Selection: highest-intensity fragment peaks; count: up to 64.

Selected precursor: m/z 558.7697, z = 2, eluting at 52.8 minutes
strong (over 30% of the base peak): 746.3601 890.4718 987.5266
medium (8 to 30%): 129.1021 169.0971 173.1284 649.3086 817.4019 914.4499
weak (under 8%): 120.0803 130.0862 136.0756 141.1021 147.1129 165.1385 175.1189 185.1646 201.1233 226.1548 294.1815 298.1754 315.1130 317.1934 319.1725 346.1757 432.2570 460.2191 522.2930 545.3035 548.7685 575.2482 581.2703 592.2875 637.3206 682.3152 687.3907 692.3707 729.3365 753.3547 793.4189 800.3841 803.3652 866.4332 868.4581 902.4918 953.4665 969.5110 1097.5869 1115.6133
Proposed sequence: YSLATGEYGR
Confidence: 0.90
Other possibilities: none close
Mods: none
Formula: C49H73N13O17
Calculated monoisotopic mass: 1115.5247 Da
Precursor error: +0.1 ppm
Bond coverage: 6 of 9
Source protein: Spermatogenesis-associated protein 17 (g.13905, A0A1B6F9Y0)
Location: 243-252
Matched peaks:
175.1189 → y1
581.2703 → y5
682.3152 → y6
753.3547 → y7
866.4332 → y8
953.4665 → y9
346.1757 → b3-H2O
136.0756 → immonium Y
Probable second peptide in the scan: SLPAPGC[Carbamidomethyl]ISGR (2+), giving b2 201.1233, b3 298.1754, y3 319.1725, y4 432.2570, y5 592.2875, y6 649.3086, y7 746.3601, y8 817.4019, y9 914.4499

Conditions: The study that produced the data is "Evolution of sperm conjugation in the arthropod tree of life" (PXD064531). Proteins were digested with trypsin. For these measurements the instrument was Orbitrap Fusion Lumos.